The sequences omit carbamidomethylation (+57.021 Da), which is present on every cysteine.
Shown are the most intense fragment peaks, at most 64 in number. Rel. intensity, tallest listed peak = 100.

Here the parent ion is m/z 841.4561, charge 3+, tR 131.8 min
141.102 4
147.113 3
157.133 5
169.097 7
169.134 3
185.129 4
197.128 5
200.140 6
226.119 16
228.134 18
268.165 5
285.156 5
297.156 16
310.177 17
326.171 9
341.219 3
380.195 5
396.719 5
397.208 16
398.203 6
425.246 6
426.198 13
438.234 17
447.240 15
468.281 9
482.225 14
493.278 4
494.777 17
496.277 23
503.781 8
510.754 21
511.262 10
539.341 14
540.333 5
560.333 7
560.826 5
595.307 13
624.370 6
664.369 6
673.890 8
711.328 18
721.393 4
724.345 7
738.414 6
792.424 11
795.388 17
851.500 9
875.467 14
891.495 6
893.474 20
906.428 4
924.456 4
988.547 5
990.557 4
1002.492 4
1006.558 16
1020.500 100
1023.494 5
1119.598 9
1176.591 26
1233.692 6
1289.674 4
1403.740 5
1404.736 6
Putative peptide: APVEVPAQTLLNLGVPQAEIGDYK [very high]
Elemental formula: C114H184N28O36
Precursor error: +1.5 ppm
Backbone bonds with an ion: 17 of 23
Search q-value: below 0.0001
From protein: Type IV pilus biogenesis protein PilB (pilB, Q6MMW4)
Location: 461-484
Protein's organism: Bdellovibrio bacteriovorus
Stretches of unproven order: A1-P2, P6-A7, L11-N12, G14-V15, P16-Q17, G21-D22
Explained peaks:
a2	141.102
y1	147.113
b2	169.097
int. PV-CO	169.134
int. PV	197.128
int. LN-CO	200.140
int. PQ	226.119
int. LN	228.134
b3	268.165
int. NLG	285.156
int. PAQ	297.156
y2	310.177
int. PVE	326.171
int. LLN	341.219
b4	397.208
int. PAQT	398.203
int. PQAE	426.198
a5	468.281
y4	482.225
b5	496.277
y9++	510.754
y5	595.307
int. PAQTLL	624.370
b7	664.369
y6	724.345
b8	792.424
y7	795.388
b9-H2O	875.467
b9	893.474
y8-NH3	906.428
b10-H2O	988.547
y9-H2O	1002.492
b10	1006.558
y9	1020.500
y11	1176.591
b12	1233.692
y12	1289.674

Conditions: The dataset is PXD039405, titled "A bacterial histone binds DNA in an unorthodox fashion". Conditions of this sample: organism: Bdellovibrio bacteriovorus; material: cells; extract: whole cell extract; method: Q Exactive, HCD, 120 min gradient. The proteins underwent trypsin digestion. Note that fragmentation was by HCD.